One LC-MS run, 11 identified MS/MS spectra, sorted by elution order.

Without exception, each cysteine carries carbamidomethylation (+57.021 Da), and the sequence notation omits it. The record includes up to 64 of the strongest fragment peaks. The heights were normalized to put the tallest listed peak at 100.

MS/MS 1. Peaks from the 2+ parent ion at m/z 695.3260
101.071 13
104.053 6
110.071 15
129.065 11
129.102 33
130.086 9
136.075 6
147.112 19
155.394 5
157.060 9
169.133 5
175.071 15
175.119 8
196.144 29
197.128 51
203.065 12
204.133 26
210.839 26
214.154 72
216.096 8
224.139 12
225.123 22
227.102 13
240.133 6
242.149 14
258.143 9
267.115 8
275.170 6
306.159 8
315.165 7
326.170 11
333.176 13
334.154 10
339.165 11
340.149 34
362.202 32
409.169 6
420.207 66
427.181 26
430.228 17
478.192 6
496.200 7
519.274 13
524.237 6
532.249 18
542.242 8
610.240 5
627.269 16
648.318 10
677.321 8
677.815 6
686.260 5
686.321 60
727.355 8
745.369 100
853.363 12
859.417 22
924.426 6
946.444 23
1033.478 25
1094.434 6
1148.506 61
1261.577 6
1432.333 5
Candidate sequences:
#1 QIDSSNPEVSEGK: 99%
Annotated peaks: 101.071 -> a1, 129.102 -> y1-H2O, 130.086 -> y1-NH3, 147.112 -> y1, 157.060 -> internal SS-H2O, 175.071 -> internal SS, 203.065 -> internal DS, 204.133 -> y2, 214.154 -> a2, 224.139 -> b2-H2O, 225.123 -> b2-NH3, 227.102 -> internal PE, 242.149 -> b2, 315.165 -> y3-H2O, 326.170 -> internal PEV, 333.176 -> y3, 339.165 -> b3-H2O, 340.149 -> b3-NH3, 420.207 -> y4, 427.181 -> b4-NH3, 519.274 -> y5, 542.242 -> internal PEVSE, 627.269 -> b6-H2O, 648.318 -> y6, 686.321 -> precursor-H2O 2+, 727.355 -> y7-H2O, 745.369 -> y7, 853.363 -> b8-H2O, 859.417 -> y8, 946.444 -> y9, 1033.478 -> y10, 1148.506 -> y11, 1261.577 -> y12

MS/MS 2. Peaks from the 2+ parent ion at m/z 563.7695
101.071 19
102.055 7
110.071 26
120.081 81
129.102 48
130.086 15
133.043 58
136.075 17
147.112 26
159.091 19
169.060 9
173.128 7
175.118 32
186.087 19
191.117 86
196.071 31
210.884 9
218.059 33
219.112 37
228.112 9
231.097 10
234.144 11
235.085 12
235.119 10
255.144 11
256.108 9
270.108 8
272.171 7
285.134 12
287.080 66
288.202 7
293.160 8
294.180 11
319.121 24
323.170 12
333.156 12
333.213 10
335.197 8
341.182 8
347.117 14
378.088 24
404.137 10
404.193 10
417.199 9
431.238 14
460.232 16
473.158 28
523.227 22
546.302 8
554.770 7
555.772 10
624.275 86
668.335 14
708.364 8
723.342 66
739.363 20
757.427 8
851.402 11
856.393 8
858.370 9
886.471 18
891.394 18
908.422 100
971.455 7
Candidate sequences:
#1 AFGQVTCTSR: 99%
Annotated peaks: 101.071 -> imm(Q), 120.081 -> imm(F), 133.043 -> imm(C(cam)), 175.118 -> y1, 186.087 -> internal GQ, 191.117 -> a2, 219.112 -> b2, 333.156 -> internal FGQ, 404.193 -> b4, 417.199 -> y7-H2O 2+, 523.227 -> y4, 624.275 -> y5, 723.342 -> y6, 851.402 -> y7, 891.394 -> y8-NH3, 908.422 -> y8

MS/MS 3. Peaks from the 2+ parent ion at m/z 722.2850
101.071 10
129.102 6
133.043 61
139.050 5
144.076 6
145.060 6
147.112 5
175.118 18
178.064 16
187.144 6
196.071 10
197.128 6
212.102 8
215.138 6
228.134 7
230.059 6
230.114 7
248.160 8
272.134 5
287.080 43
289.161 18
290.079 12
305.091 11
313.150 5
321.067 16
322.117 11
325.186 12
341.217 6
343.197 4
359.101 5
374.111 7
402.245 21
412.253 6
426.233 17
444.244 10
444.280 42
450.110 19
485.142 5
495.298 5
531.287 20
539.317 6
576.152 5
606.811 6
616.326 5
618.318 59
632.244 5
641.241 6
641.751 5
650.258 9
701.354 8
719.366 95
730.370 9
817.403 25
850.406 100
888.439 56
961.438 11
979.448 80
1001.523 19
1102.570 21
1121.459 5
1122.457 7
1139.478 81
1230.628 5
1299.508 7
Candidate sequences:
#1 GSCCEMTSELNR: 99%
Annotated peaks: 133.043 -> imm(C(cam)), 145.060 -> b2, 175.118 -> y1, 228.134 -> internal LN, 272.134 -> y2-NH3, 287.080 -> b3-H2O, 289.161 -> y2, 290.079 -> internal CE, 305.091 -> b3, 321.067 -> internal CC, 402.245 -> y3, 450.110 -> internal CCE, 531.287 -> y4, 576.152 -> b5-H2O, 618.318 -> y5, 641.751 -> y10-NH3 2+, 650.258 -> y10 2+, 701.354 -> y6-H2O, 719.366 -> y6, 850.406 -> y7, 961.438 -> y8-H2O, 979.448 -> y8, 1121.459 -> y9-H2O, 1122.457 -> y9-NH3, 1139.478 -> y9, 1299.508 -> y10

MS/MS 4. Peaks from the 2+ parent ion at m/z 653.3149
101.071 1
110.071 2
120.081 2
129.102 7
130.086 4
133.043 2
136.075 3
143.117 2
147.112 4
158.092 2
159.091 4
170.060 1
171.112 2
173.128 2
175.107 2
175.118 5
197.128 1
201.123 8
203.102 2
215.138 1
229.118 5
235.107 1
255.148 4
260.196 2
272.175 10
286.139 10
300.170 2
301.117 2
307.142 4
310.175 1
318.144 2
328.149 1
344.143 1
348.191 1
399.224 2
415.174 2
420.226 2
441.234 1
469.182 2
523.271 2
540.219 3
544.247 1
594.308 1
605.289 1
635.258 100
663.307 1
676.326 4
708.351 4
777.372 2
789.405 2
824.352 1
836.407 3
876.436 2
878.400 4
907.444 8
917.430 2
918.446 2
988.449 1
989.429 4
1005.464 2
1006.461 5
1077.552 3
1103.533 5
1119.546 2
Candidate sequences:
#1 WIQSQCQDLK: 90%
Annotated peaks: 101.071 -> imm(Q), 129.102 -> y1-H2O, 130.086 -> y1-NH3, 133.043 -> imm(C(cam)), 147.112 -> y1, 159.091 -> imm(W), 260.196 -> y2, 272.175 -> a2, 300.170 -> b2, 663.307 -> y5, 878.400 -> y7, 988.449 -> y8-H2O, 989.429 -> y8-NH3, 1006.461 -> y8, 1119.546 -> y9
Apparently also in the isolation window: DLGLAQNASTSTK [z=2] - 229.118 -> b2, 286.139 -> b3, 399.224 -> b4, 523.271 -> y5, 594.308 -> y6, 708.351 -> y7, 836.407 -> y8, 907.444 -> y9, 1077.552 -> y11

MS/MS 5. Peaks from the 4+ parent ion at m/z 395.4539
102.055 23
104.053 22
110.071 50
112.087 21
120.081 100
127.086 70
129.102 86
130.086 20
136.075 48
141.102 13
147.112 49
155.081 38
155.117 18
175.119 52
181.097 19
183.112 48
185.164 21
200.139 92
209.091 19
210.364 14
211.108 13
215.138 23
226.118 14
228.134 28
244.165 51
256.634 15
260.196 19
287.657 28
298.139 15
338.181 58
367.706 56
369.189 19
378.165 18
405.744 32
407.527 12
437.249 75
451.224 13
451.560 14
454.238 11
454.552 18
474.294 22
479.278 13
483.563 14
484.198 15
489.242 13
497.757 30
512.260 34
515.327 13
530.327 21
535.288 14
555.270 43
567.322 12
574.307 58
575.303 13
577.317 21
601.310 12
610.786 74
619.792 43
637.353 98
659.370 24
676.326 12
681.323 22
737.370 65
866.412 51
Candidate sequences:
#1 INLEDKEYHVYR: 99%
Annotated peaks: 102.055 -> imm(E), 110.071 -> imm(H), 112.087 -> imm(R-NH3), 136.075 -> imm(Y), 175.119 -> y1, 200.139 -> a2, 211.108 -> b2-NH3, 228.134 -> b2, 287.657 -> y4 2+, 338.181 -> y2, 369.189 -> y5 2+, 437.249 -> y3, 451.224 -> y10 3+, 451.560 -> y10 3+ isotope, 489.242 -> y11 3+, 497.757 -> y7 2+, 555.270 -> y8 2+, 574.307 -> y4, 610.786 -> y9-H2O 2+, 619.792 -> y9 2+, 737.370 -> y5, 866.412 -> y6

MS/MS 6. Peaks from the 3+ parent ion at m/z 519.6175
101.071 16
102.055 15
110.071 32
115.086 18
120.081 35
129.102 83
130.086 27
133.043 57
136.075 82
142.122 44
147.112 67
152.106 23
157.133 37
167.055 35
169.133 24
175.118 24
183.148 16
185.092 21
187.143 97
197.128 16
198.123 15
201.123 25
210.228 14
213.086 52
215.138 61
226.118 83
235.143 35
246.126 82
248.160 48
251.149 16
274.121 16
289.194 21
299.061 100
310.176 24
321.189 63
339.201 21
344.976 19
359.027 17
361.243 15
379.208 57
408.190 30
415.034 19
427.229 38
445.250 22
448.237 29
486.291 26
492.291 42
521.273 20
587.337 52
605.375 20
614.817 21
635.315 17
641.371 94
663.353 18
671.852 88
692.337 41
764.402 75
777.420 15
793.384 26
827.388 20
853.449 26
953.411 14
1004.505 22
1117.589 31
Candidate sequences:
#1 LTPQICKEPELTK: 99%
Annotated peaks: 101.071 -> imm(Q), 102.055 -> imm(E), 129.102 -> y1-H2O, 130.086 -> y1-NH3, 133.043 -> imm(C(cam)), 147.112 -> y1, 187.143 -> a2, 197.128 -> b2-H2O, 215.138 -> b2, 248.160 -> y2, 339.201 -> internal PQI, 361.243 -> y3, 448.237 -> y11 3+, 587.337 -> y5, 614.817 -> y10-NH3 2+, 671.852 -> y11 2+, 1004.505 -> y8, 1117.589 -> y9
Apparently also in the isolation window: IQHILCTGNLCTK [z=3] - 379.208 -> b3, 408.190 -> y3, 492.291 -> b4, 521.273 -> y4, 605.375 -> b5, 635.315 -> y5, 692.337 -> y6, 793.384 -> y7, 953.411 -> y8

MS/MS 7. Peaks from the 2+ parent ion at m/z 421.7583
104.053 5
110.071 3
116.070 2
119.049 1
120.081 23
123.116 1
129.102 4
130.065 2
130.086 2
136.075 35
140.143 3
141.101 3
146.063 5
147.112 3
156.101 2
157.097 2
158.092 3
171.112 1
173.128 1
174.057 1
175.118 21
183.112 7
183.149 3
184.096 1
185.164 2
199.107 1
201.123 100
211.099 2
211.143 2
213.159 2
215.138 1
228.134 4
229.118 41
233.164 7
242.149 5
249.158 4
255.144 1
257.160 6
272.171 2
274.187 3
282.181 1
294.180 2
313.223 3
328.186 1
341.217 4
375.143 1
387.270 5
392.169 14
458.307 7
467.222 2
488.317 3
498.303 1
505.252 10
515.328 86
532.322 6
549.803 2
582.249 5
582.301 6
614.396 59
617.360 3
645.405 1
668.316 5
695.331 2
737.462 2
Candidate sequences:
#1 DLVGAIVR: 99%
Annotated peaks: 129.102 -> internal VG-CO, 157.097 -> internal VG, 158.092 -> y1-NH3, 175.118 -> y1, 185.164 -> internal LV-CO, 201.123 -> a2, 213.159 -> internal LV, 228.134 -> internal VGA, 229.118 -> b2, 242.149 -> internal GAI, 257.160 -> y2-NH3, 274.187 -> y2, 328.186 -> b3, 341.217 -> internal LVGA, 387.270 -> y3, 458.307 -> y4, 498.303 -> y5-NH3, 515.328 -> y5, 614.396 -> y6

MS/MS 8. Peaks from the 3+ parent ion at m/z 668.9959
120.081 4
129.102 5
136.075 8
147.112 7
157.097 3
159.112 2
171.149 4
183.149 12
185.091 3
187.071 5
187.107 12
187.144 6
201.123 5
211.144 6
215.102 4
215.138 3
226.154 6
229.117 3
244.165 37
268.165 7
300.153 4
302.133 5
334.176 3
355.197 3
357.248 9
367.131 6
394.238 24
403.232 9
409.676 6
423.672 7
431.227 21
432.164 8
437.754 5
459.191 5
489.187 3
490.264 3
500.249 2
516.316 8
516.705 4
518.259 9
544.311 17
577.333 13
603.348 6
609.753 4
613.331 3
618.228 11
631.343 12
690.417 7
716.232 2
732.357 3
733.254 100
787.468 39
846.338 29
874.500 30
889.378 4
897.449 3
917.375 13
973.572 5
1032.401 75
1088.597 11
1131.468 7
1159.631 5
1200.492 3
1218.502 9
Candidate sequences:
#1 RCDGEDLADVSPIGYIPK: 99%
Annotated peaks: 129.102 -> y1-H2O, 136.075 -> imm(Y), 147.112 -> y1, 157.097 -> internal SP-CO, 159.112 -> internal VS-CO, 183.149 -> internal PI-CO, 185.091 -> internal SP, 187.071 -> internal GE, 187.107 -> internal VS, 201.123 -> internal DL-CO, 211.144 -> internal PI, 215.102 -> internal DV, 226.154 -> y2-H2O, 229.117 -> internal DL, 244.165 -> y2, 268.165 -> internal PIG, 300.153 -> internal DLA, 302.133 -> internal DVS, 334.176 -> internal IGY, 355.197 -> internal SPIG, 357.248 -> y3, 367.131 -> b6 2+, 394.238 -> y7 2+, 423.672 -> b7 2+, 431.227 -> internal PIGY, 432.164 -> b3, 437.754 -> y8 2+, 459.191 -> b8 2+, 489.187 -> b4, 516.705 -> b9 2+, 544.311 -> internal PIGYI, 577.333 -> y5, 609.753 -> b11 2+, 618.228 -> b5, 690.417 -> y6, 716.232 -> b6-NH3, 733.254 -> b6, 787.468 -> y7, 846.338 -> b7, 874.500 -> y8, 889.378 -> a8, 917.375 -> b8, 973.572 -> y9, 1032.401 -> b9, 1088.597 -> y10, 1131.468 -> b10, 1159.631 -> y11, 1200.492 -> b11-H2O, 1218.502 -> b11

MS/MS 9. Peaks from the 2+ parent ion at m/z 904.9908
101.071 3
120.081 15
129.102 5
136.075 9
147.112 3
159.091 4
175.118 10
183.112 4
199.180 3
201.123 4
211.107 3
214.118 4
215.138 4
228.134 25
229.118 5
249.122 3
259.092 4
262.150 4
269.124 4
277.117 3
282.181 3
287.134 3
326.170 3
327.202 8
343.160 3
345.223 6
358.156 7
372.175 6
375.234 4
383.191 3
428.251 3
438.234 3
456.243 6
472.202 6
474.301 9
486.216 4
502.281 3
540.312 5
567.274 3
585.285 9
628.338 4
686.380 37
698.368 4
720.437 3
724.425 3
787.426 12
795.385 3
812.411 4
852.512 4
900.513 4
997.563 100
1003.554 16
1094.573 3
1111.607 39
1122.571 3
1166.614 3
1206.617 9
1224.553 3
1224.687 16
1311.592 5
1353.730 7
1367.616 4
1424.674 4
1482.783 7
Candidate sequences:
#1 LNVEELNPLTPDVISR: 99%
Annotated peaks: 175.118 -> y1, 183.112 -> internal IS-H2O, 201.123 -> internal IS, 211.107 -> b2-NH3, 214.118 -> internal NV, 215.138 -> internal LT, 228.134 -> b2, 229.118 -> internal VE, 259.092 -> internal EE, 262.150 -> y2, 327.202 -> b3, 343.160 -> internal NVE, 358.156 -> internal VEE, 372.175 -> internal EEL, 375.234 -> y3, 428.251 -> a4, 438.234 -> b4-H2O, 456.243 -> b4, 472.202 -> internal NVEE, 474.301 -> y4, 486.216 -> internal EELN, 567.274 -> b5-H2O, 585.285 -> b5, 686.380 -> y6, 698.368 -> b6, 787.426 -> y7, 795.385 -> b7-NH3, 812.411 -> b7, 900.513 -> y8, 997.563 -> y9, 1094.573 -> y10-NH3, 1111.607 -> y10, 1224.687 -> y11, 1353.730 -> y12, 1482.783 -> y13

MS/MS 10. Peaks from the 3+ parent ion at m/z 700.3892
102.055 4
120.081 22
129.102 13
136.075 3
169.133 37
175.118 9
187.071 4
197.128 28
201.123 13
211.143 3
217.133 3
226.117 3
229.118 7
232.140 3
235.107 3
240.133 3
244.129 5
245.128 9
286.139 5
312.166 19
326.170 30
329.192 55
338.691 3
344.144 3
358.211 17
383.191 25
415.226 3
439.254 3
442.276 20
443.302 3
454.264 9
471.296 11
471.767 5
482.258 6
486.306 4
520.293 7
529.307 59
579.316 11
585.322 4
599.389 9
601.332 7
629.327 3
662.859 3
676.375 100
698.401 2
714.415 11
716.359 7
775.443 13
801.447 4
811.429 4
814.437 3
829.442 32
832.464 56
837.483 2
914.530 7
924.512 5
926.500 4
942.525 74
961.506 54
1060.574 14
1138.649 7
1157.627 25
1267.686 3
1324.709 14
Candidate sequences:
#1 DLDKPFLLPVEGVFSIPGR: 99%
Annotated peaks: 102.055 -> imm(E), 120.081 -> imm(F), 169.133 -> internal PV-CO, 175.118 -> y1, 187.071 -> internal EG, 197.128 -> internal PV, 201.123 -> a2, 211.143 -> internal LP, 217.133 -> internal PF-CO, 229.118 -> b2, 232.140 -> y2, 235.107 -> internal FS, 244.129 -> internal DK, 245.128 -> internal PF, 286.139 -> internal VEG, 312.166 -> y3-NH3, 326.170 -> internal PVE, 329.192 -> y3, 338.691 -> y6 2+, 344.144 -> b3, 358.211 -> internal PFL, 383.191 -> internal PVEG, 415.226 -> b7 2+, 439.254 -> internal LPVE, 442.276 -> y4, 454.264 -> internal LDKP, 471.296 -> internal PFLL, 471.767 -> b8 2+, 482.258 -> internal PVEGV, 486.306 -> internal KPFL, 520.293 -> b9 2+, 529.307 -> y5, 579.316 -> y11 2+, 629.327 -> internal PVEGVF, 662.859 -> b12 2+, 676.375 -> y6, 716.359 -> b6, 775.443 -> y7, 801.447 -> a7, 811.429 -> b7-H2O, 829.442 -> b7, 832.464 -> y8, 914.530 -> a8, 924.512 -> b8-H2O, 942.525 -> b8, 961.506 -> y9, 1060.574 -> y10, 1138.649 -> b10, 1157.627 -> y11, 1267.686 -> b11, 1324.709 -> b12

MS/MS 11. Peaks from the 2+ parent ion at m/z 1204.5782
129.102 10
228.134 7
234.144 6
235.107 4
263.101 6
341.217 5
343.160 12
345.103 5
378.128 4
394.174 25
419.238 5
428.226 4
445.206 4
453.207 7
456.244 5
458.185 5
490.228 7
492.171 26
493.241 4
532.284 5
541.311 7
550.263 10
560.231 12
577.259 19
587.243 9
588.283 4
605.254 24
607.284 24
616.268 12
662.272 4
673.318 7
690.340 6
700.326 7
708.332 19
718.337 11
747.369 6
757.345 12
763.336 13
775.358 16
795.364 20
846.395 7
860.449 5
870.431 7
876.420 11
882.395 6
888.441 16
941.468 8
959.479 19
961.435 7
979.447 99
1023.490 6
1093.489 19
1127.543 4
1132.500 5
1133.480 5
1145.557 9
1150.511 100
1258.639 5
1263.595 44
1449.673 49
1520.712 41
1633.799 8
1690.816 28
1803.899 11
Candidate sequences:
#1 DFDGGILGLAWIGNPSSTGGVCSK: 99%
Annotated peaks: 129.102 -> y1-H2O, 228.134 -> internal GGI, 234.144 -> y2, 235.107 -> a2, 263.101 -> b2, 341.217 -> internal GGIL, 343.160 -> internal DGGI, 378.128 -> b3, 394.174 -> y3, 428.226 -> internal GLAW, 492.171 -> b5, 493.241 -> y4, 550.263 -> y5, 577.259 -> a6, 587.243 -> b6-H2O, 605.254 -> b6, 607.284 -> y6, 690.340 -> a7, 700.326 -> b7-H2O, 708.332 -> y7, 718.337 -> b7, 747.369 -> a8, 757.345 -> b8-H2O, 775.358 -> b8, 795.364 -> y8, 860.449 -> a9, 870.431 -> b9-H2O, 882.395 -> y9, 888.441 -> b9, 941.468 -> b10-H2O, 959.479 -> b10, 961.435 -> y10-H2O, 979.447 -> y10, 1093.489 -> y11, 1127.543 -> b11-H2O, 1132.500 -> y12-H2O, 1133.480 -> y12-NH3, 1145.557 -> b11, 1150.511 -> y12, 1258.639 -> b12, 1263.595 -> y13, 1449.673 -> y14, 1520.712 -> y15, 1633.799 -> y16, 1690.816 -> y17, 1803.899 -> y18

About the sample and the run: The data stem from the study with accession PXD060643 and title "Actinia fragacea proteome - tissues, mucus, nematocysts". Species sampled: Actinia fragacea. Sample conditions: material: nematocysts; extract: SDT buffer protein extract, trypsin digest. Protease: trypsin. Instrument = Q Exactive HF.